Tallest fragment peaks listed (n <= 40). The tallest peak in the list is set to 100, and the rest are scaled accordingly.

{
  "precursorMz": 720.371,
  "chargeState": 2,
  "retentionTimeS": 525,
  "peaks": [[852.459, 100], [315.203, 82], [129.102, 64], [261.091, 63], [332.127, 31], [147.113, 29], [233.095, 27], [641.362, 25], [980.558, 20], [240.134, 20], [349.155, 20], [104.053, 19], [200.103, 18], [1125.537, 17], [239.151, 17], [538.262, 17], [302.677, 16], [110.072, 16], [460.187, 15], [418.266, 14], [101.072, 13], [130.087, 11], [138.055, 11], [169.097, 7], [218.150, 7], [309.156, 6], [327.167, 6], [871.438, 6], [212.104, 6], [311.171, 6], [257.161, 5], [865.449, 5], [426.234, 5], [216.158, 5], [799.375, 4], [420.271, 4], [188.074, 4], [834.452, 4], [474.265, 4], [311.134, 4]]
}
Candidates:
1. MEAQKPNPTQPAK - almost certain
PTMs: none | Theoretical neutral mass: 1438.7238 Da | Intensity explained: 80% | Bond coverage: 8 of 12 | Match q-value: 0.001 | Neutral mass: 1438.727 Da
Fragment annotation: y1 (147.11), y2 (218.15), y3 (315.20), y6 (641.36), y8 (852.46), y9 (980.56), b2 (261.09), b3 (332.13), b4 (460.19), b7 (799.38), b10 (1125.54), y1-H2O (129.10), y1-NH3 (130.09), y4-NH3 (426.23), y8-H2O (834.45), a2 (233.10), int(PA) (169.10), int(AQ) (200.10), int(PN) (212.10), int(QK) (257.16), int(PNP) (309.16), int(PTQ) (327.17), int(PNPTQ) (538.26), imm(Q) (101.07), imm(M) (104.05)

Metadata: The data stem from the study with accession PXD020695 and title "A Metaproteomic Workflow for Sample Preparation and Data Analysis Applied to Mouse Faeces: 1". Faecal microbial cells extracted in phosphate/Tween buffer, SDS lysis with bead beating, acetone/methanol precipitation, LysC/trypsin digestion, C18 StageTips; EASY-nLC 1200 with 20 cm C18 column, 113 min gradient, Q Exactive HF top-12 DDA with HCD. Experimental condition: organism: mouse gut metagenome; material: faeces. Protease: trypsin. Instrument: Q Exactive HF, HCD.